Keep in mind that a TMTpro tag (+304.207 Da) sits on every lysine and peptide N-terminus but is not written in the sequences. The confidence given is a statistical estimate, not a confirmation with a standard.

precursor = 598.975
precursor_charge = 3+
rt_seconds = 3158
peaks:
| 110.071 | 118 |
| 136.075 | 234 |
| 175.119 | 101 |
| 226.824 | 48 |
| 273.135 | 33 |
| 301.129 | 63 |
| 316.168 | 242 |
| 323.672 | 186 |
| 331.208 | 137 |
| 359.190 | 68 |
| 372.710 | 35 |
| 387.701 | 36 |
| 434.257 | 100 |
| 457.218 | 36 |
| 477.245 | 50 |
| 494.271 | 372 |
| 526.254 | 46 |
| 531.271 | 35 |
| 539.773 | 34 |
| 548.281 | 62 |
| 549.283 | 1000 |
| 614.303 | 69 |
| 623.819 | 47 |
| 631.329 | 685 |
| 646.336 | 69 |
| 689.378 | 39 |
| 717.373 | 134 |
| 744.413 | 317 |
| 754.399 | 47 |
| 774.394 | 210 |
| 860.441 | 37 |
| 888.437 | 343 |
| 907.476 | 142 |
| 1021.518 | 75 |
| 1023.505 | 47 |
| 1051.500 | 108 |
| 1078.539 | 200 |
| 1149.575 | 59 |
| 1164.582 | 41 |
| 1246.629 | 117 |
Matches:
1. EDPAGNYIHYGVR, probability 0.99
PTMs: only the fixed ones
Share of listed intensity explained: 92%
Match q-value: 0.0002
Observed mass: 1793.903 Da
Stretches of unproven order: G11-V12
Matched peaks:
110.071 → imm(H)
136.075 → imm(Y)
175.119 → y1
273.135 → internal-HY-28
301.129 → internal-HY
316.168 → y5^2+
331.208 → y3
372.710 → y6^2+
434.257 → b1
457.218 → internal-HYGV
477.245 → y4-17
494.271 → y4
531.271 → b2-18
539.773 → y9^2+
549.283 → b2
614.303 → y5-17
623.819 → y11^2+
631.329 → y5
646.336 → b3
689.378 → a4
717.373 → b4
744.413 → y6
774.394 → b5
860.441 → a6
888.437 → b6
907.476 → y7
1021.518 → y8
1023.505 → a7
1051.500 → b7
1078.539 → y9
1149.575 → y10
1164.582 → b8
1246.629 → y11

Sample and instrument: The protein sample was treated with trypsin for digestion. Spectrometer: Orbitrap Fusion Lumos.